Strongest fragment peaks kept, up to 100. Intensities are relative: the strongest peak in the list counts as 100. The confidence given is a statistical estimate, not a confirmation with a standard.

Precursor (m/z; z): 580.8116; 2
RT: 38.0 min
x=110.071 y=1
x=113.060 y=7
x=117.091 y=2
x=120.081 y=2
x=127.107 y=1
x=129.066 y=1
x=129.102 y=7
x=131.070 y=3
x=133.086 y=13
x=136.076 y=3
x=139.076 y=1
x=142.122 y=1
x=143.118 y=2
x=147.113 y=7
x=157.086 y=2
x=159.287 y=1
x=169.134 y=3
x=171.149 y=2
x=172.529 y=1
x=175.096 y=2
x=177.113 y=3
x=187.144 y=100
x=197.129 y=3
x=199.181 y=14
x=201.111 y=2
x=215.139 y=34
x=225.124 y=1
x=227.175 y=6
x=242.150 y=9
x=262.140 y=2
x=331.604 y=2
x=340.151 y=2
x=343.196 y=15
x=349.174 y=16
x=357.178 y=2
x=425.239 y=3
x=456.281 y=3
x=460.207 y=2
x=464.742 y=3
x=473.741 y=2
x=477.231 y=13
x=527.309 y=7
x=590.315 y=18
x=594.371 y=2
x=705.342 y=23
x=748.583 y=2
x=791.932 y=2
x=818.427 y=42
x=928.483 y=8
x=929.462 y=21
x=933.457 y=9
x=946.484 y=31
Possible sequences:
1) TLQLDIQSDK, 0.99
Monoisotopic mass: 1159.6085 Da | Mass error: +0.2 ppm | Bond coverage: 8 of 9 | Protein: Ubiquitin carboxyl-terminal hydrolase 10 (USP10, Q14694) | Taxon: Homo sapiens | Measured neutral mass: 1159.609 Da
Assignments:
147.113	y_1
262.140	y_2
349.174	y_3
477.231	y_4
590.315	y_5
705.342	y_6
818.427	y_7
946.484	y_8
473.741	y_8^2
215.139	b_2
343.196	b_3
456.281	b_4
129.102	y_1-18
460.207	y_4-17
929.462	y_8-17
464.742	y_8-18^2
197.129	b_2-18
187.144	a_2
242.150	int. LQ
357.178	int. QLD

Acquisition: The sample is from Homo sapiens. These are HCD spectra.